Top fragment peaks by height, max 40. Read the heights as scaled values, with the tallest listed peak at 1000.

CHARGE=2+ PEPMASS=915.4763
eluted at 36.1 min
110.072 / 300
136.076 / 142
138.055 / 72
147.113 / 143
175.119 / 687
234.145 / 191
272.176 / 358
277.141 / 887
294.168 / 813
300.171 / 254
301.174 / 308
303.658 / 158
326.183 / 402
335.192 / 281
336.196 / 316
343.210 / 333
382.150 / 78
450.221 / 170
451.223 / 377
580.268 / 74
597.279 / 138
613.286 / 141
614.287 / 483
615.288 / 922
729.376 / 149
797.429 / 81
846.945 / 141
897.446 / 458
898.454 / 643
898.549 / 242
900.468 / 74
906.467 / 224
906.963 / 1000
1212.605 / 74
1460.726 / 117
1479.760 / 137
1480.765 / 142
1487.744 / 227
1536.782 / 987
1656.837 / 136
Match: HRGPGLASGQLYSYPAR
Reliability: probable
Mods: none
Molecular formula: C81H124N26O23
Share of listed intensity explained: 51%
Bonds covered: 6 of 16
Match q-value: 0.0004
Protein: Zinc finger protein ubi-d4 (DPF2, Q92785)
Neutral mass: 1828.938 Da
Order taken from the database: P4-L6, A7-Y14, P15-A16
Matched peaks: 110.072 immonium H; 136.076 immonium Y; 175.119 y1; 277.141 b2-NH3; 294.168 b2; 326.183 y3-NH3; 343.210 y3; 846.945 y16++; 906.467 precursor-H2O++; 906.963 precursor-NH3++; 1212.605 y11; 1479.760 y14; 1480.765 y14 iso1; 1487.744 b14; 1536.782 y15

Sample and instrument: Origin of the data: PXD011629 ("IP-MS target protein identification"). Conditions of this sample: material: SDS-PAGE gel band of immunoprecipitate; treatment: immunoprecipitation with monoclonal antibody; extract: antibody pull-down, in-gel digest. For digestion, trypsin was used. The experiment used HCD for fragmentation.